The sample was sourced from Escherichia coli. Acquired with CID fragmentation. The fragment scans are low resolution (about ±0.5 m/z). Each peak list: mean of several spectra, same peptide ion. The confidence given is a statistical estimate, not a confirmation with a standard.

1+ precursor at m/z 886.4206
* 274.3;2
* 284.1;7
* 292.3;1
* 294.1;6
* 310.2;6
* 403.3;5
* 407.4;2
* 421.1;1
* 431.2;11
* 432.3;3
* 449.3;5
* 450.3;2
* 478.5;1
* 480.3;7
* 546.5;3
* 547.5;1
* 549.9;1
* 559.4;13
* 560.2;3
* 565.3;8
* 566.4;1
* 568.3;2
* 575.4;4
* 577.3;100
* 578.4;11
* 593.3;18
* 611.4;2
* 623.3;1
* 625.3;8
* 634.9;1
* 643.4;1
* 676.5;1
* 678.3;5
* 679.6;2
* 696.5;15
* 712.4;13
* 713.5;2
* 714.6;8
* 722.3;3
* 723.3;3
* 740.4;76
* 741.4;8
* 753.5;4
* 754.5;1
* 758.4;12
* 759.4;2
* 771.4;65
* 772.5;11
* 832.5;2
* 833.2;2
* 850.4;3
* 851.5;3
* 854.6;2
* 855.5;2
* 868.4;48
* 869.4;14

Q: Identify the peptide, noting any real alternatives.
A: DGHPWFK
ID confidence: secure, 99%
Not ruled out: -

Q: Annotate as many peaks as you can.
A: 565.3 a5 | 577.3 y4 | 578.4 y4 M+1 | 593.3 b5 | 712.4 a6 | 722.3 b6-H2O | 740.4 b6 | 741.4 b6 M+1 | 771.4 y6 | 772.5 y6 M+1 | 868.4 p-H2O

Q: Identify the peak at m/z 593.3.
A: The peak at m/z 593.3 is assigned to b5, which represents the first 5 residues (DGHPW), charge 1+.

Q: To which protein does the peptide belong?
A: Transcriptional regulatory protein CpxR (cpxR, P0AE88), residues 213 to 219.

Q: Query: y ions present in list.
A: y4 and y6.

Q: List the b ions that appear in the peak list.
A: b5 and b6.